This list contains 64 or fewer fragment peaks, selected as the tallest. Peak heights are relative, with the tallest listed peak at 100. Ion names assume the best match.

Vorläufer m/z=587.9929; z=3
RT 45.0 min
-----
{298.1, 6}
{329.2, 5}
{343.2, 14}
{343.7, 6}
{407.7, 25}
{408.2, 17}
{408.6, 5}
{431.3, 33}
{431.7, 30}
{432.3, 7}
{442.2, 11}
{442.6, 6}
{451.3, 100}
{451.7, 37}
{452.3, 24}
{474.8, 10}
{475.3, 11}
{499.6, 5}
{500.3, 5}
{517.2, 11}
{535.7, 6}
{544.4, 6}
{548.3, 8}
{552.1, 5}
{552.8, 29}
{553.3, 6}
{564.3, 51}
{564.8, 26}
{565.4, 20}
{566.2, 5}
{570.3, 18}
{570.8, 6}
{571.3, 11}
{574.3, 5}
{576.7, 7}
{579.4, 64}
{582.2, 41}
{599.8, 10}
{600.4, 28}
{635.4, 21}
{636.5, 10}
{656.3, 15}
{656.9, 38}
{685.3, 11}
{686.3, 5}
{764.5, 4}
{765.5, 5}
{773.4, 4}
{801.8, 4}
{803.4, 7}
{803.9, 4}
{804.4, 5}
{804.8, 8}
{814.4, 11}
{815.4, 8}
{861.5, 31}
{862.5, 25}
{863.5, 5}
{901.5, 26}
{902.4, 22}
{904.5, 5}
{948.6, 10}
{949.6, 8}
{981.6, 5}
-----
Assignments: 635.4 (y3 +ALK(tmtpro)); 764.5 (y4 +E); 861.5 (y5 +P); 431.3 (y5^2+); 948.6 (y6 +S); 474.8 (y6^2+); 548.3 (b2 +(tmtpro)-NE); 685.3 (b3 +H); 343.2 (b3^2+); 814.4 (b4 +E); 407.7 (b4^2+); 901.5 (b5 +S); 599.8 (b8^2+ +PEA); 656.3 (b9^2+ +L); 442.2 (b5-H2O^2+); 451.3 (y1 or b5^2+); 564.3 (y2 or b7^2+); 582.2 (prec-H2O^3+); 636.5 (y3 isotope); 686.3 (b3 isotope); 815.4 (b4 isotope)
Ranking: {"(tmtpro)-NEHESPEALK(tmtpro)": "very high"}
Mods: a TMTpro tag on the N-terminus and a TMTpro tag on K10; Elemental formula: C64[13C]14H126N16[15N]4O25; Monoisotopic mass: 1760.9554 Da; Precursor error: +0.8 ppm; Share of listed intensity explained: 45%; Cleavages seen: 8 of 9; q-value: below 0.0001; Protein's organism: Streptomyces formicae; Residues whose order the peaks leave open: N1-E2

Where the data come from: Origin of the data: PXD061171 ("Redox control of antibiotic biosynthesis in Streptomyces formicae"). The sample is from Streptomyces formicae. Proteins were subjected to digestion with trypsin. MS2 spectra: CID, acquired on Orbitrap Eclipse. Expect fragment mass errors of up to 0.5 m/z.